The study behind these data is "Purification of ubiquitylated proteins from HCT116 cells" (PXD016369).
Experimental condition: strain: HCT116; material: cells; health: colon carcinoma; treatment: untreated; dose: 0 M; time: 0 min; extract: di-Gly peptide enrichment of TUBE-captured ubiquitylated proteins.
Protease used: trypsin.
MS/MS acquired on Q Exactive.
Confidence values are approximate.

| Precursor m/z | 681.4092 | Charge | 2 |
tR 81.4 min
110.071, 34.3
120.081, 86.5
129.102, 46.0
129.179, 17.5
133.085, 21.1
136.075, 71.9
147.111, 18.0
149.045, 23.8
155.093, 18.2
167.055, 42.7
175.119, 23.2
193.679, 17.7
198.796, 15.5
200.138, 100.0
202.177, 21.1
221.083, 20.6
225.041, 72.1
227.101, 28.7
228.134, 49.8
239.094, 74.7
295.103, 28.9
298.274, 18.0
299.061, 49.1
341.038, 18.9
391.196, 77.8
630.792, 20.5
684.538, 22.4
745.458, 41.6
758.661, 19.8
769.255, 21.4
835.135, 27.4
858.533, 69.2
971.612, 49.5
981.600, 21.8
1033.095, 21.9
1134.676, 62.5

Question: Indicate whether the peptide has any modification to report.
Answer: Yes. The peptide carries the following: a diglycine remnant of ubiquitin on K8.

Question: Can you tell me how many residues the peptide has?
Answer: It has 11 residues.

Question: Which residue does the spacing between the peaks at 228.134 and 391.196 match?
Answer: Taking the difference yields 163.062, in agreement with tyrosine (Y), residue mass 163.063.

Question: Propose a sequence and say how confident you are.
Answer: NLYIISVK[GG]GIK (confident)

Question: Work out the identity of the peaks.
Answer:
y1-H2O 129.102
Imm-Y 136.075
y1 147.111
a2 200.138
b2 228.134
b3 391.196
y6 745.458
y7 858.533
y8 971.612
y9 1134.676

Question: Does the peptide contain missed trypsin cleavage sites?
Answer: None present.

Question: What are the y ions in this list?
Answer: y1, y6, y7, y8 and y9.